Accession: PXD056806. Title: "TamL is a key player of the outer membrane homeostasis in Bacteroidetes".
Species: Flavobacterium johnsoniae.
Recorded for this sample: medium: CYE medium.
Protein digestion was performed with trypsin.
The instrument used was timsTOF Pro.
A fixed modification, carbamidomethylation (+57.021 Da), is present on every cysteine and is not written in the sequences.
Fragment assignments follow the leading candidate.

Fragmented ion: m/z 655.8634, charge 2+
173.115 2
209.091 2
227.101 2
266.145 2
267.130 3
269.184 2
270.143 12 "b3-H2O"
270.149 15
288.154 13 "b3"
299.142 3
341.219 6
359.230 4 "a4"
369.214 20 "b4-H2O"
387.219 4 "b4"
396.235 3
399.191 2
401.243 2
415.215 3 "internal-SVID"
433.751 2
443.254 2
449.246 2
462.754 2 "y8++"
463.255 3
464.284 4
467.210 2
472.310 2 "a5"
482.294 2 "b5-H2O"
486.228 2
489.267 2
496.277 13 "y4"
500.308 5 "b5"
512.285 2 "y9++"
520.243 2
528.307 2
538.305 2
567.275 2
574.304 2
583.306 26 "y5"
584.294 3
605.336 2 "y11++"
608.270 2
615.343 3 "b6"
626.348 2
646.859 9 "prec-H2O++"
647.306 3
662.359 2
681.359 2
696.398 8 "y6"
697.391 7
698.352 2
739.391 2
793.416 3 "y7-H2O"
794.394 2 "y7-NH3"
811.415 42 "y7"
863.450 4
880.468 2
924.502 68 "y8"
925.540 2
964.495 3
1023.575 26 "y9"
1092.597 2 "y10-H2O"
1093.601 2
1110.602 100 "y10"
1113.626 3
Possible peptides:
1. TVSVIDLSTFTK (99%)
Mods: none
Chemical formula: C59H99N13O20
Matched intensity: 77%
From protein: DNA-binding beta-propeller fold protein YncE (SAMN05444388_10112, A0A1M5FMB6)
Neutral mass: 1309.712 Da